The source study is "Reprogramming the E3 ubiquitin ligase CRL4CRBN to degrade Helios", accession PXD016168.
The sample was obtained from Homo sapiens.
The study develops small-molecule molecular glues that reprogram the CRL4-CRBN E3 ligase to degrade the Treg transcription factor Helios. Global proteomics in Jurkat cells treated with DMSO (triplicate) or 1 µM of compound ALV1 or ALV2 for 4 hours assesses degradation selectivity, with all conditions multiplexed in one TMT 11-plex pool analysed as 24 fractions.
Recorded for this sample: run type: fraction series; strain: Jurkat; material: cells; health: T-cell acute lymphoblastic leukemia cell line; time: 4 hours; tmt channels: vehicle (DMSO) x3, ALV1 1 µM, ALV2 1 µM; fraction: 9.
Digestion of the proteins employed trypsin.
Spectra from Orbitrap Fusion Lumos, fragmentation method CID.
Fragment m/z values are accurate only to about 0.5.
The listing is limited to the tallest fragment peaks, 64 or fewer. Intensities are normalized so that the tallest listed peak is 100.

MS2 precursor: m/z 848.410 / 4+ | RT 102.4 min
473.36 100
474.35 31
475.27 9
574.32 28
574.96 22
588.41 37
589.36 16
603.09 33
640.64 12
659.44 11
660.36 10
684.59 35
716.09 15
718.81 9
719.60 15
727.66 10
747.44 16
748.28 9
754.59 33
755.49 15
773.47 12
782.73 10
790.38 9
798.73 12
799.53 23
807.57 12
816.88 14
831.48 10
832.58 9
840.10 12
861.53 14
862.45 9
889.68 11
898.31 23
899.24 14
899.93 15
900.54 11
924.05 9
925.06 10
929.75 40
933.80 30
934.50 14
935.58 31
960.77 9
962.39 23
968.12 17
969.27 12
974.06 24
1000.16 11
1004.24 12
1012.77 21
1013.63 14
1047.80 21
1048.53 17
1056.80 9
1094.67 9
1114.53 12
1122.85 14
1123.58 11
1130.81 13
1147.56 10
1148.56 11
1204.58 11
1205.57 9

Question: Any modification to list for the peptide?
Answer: Yes (a TMT 6/10/11-plex tag on the N-terminus and a TMT 6/10/11-plex tag on K29).

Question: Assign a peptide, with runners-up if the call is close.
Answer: [TMT6plex]-SSNDDLTNAGYSAANSNSIFANSSNADPK[TMT6plex] (prob. 99%)

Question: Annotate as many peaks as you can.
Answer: {"y2": 473.36, "y3": 588.41, "b11++": 684.59, "b10++": 603.09, "y2 iso1": 474.35, "y16++": 933.80, "b7": 962.39, "y15++": 898.31, "y18++": 1012.77, "y3 iso1": 589.36, "y20++": 1122.85, "b6": 861.53, "y5": 773.47, "b10": 1204.58, "y4": 659.44, "b18++": 1000.16, "b9": 1147.56, "b10 iso1": 1205.57, "b19++": 1056.80, "b6 iso1": 862.45}

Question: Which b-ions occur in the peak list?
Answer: b6, b7, b9, b10, b11, b18 and b19.

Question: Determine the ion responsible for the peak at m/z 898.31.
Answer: The signal at m/z 898.31 is annotated y15++: the last 15 residues (NSNSIFANSSNADPK), charge 2+.

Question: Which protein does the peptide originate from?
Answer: BRD4-interacting chromatin-remodeling complex-associated protein-like (BICRAL, Q6AI39), residues 30 to 58.